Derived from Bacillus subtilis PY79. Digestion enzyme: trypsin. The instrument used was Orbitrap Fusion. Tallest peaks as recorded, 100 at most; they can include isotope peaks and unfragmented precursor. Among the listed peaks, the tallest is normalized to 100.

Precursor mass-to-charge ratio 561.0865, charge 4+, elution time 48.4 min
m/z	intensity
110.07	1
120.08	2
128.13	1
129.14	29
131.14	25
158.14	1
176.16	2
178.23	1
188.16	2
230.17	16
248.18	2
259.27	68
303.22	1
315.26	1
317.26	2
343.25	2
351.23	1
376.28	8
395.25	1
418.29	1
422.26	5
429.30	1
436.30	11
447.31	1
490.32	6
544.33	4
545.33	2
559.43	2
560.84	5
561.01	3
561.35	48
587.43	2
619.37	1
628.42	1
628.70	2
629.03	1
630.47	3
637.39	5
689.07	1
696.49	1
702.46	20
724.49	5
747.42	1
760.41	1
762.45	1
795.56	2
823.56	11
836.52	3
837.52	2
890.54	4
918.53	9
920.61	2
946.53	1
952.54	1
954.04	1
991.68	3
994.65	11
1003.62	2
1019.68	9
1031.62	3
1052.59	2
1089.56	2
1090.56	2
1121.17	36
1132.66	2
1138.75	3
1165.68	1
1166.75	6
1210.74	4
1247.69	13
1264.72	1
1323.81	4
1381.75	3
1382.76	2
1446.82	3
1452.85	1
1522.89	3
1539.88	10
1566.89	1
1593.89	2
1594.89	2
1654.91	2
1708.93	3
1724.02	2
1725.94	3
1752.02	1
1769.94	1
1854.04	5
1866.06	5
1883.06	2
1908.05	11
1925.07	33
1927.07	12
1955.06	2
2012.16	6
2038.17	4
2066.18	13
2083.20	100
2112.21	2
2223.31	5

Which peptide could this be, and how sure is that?
(+229.16)-K(+229.16)DSELTDK(+229.16)FNK(+229.16)
Estimated confidence: 99%

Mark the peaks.
y1+ +K(+229.16) = 376.28 | y2+ +N = 490.32 | y3+ +F = 637.39 | y4+ +K(+229.16) = 994.65 | y7+ +LTD = 1323.81 | y8+ +E = 1452.85 | y9+ +S = 1539.88 | y10+ +D = 1654.91 | b1+ +(+229.16)-K(+229.16) = 587.43 | b2+ +D = 702.46 | b3++ +S = 395.25 | b4+ +E = 918.53 | b5+ +L = 1031.62 | b6+ +T = 1132.66 | b7+ +D = 1247.69 | b9+ +K(+229.16)F = 1752.02 | b10+ +N = 1866.06 | a1+ = 559.43 | a4+ = 890.54 | a5+ = 1003.62 | a9+ = 1724.02 | prec++ = 1121.17 | imm(F) = 120.08 | intact tag = 230.17 | reporter ion = 128.13 | reporter ion = 129.14 | reporter ion = 131.14

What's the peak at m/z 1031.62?
Ion: b5+. m/z: 1031.62. Corresponds to the first 5 residues (KDSEL), charge 1+.

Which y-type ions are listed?
y1, y2, y3, y4, y7, y8, y9 and y10.

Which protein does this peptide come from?
Arginine-binding extracellular protein ArtP (artP, P54535), residues 222 to 232.